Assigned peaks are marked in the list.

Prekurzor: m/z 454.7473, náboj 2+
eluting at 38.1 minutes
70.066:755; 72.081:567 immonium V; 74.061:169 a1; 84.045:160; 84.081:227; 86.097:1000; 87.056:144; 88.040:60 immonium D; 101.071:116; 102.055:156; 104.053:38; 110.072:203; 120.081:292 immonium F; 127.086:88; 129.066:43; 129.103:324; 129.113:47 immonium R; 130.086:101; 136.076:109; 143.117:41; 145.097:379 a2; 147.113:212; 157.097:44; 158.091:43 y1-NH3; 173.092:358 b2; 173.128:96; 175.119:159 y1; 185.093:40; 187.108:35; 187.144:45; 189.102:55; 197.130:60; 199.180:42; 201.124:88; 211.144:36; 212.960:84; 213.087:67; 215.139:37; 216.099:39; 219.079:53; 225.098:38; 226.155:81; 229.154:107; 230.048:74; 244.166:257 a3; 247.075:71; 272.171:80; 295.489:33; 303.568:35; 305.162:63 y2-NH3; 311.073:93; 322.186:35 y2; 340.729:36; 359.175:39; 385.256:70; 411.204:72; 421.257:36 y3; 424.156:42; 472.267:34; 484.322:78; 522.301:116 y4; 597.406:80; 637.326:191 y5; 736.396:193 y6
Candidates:
1. TAVDTVFR (near certain)
Modified residues: none | Theoretical neutral mass: 907.4763 Da | Precursor neutral mass: 907.480 Da | Order taken from the database: T1-A2

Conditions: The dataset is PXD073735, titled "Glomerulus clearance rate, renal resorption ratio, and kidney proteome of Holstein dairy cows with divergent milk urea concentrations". Sample origin: Bos taurus. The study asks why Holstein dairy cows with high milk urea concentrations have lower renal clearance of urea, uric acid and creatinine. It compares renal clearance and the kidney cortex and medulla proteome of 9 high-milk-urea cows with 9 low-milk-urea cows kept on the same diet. Sample details: strain: German Holstein; material: kidney cortex and medulla; medium: total mixed ration, 15% crude protein. The protease used was trypsin. Acquisition instrument: Q Exactive HF.